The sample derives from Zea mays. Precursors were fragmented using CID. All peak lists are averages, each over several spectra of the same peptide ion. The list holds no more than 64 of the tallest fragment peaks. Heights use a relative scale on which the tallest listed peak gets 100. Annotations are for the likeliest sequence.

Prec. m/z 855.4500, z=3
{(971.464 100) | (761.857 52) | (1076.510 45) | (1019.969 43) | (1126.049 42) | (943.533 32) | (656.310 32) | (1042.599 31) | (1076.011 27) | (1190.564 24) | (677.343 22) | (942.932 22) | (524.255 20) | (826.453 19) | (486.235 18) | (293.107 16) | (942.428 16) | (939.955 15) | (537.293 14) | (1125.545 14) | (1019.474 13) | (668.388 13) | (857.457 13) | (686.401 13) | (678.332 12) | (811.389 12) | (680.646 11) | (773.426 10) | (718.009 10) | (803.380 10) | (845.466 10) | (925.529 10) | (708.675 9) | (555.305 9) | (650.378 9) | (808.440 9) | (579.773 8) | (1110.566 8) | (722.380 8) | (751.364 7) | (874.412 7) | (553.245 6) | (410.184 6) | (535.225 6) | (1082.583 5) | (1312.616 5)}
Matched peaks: 486.235 is y9++; 555.305 is b6-H2O; 656.310 is y12++; 668.388 is b7-H2O; 686.401 is b7; 761.857 is y14++; 773.426 is b8; 803.380 is y7; 811.389 is y15++; 826.453 is b9-H2O; 874.412 is y8; 925.529 is b10-H2O; 939.955 is y18++; 943.533 is b10; 971.464 is y9; 1042.599 is b11; 1125.545 is y22-NH3++
Candidates, best first:
#1 VVVTSSISAVVPNPGWPAGEVVDER (confidence 0.90)
Mods: none
Molecular formula: C114H182N30O37
Matched intensity: 47%
Bond coverage: 8 of 24
Order not fixed by the main ion series: V1-I7, A9-V10, P12-N13, P14-W16, G19-R25